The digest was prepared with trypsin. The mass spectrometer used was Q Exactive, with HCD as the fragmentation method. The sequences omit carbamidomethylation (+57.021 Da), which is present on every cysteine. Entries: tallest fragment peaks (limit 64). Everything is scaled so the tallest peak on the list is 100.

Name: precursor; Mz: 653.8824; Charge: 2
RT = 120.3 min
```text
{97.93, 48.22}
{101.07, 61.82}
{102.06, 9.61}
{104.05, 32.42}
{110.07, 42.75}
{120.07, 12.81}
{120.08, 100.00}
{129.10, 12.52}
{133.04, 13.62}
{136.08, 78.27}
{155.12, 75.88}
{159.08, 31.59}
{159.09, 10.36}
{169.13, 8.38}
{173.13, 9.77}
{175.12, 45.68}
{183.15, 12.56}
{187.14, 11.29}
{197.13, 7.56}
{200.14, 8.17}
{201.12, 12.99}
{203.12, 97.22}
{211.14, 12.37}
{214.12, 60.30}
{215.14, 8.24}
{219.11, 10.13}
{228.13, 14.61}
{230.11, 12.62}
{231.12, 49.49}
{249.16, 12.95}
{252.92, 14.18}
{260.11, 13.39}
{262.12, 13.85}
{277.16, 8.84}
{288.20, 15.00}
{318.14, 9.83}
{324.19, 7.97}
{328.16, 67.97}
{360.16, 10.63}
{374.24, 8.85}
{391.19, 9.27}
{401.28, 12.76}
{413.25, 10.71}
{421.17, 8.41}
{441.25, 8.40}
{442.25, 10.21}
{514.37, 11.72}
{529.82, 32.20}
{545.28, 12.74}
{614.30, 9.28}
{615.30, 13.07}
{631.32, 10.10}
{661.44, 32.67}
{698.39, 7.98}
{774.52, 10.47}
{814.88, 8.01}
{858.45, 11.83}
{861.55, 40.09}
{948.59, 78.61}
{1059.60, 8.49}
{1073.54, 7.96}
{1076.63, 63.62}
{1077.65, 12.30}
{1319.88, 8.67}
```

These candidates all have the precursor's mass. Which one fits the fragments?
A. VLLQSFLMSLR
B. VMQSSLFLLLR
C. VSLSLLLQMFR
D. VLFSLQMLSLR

Option: B; peptide: VMQSSLFLLLR. Matched fragment ions of the b and y series: 2 for A, 9 for B, 1 for C and 2 for D.

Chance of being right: 0.99
Marked peaks: 101.07 -> immonium Q; 104.05 -> immonium M; 120.08 -> immonium F; 173.13 -> internal SL-CO; 175.12 -> y1; 201.12 -> internal SL; 203.12 -> a2; 231.12 -> b2; 260.11 -> internal MQ; 288.20 -> y2; 374.24 -> internal LFL; 401.28 -> y3; 514.37 -> y4; 529.82 -> y9-H2O^2; 661.44 -> y5; 774.52 -> y6; 861.55 -> y7; 948.59 -> y8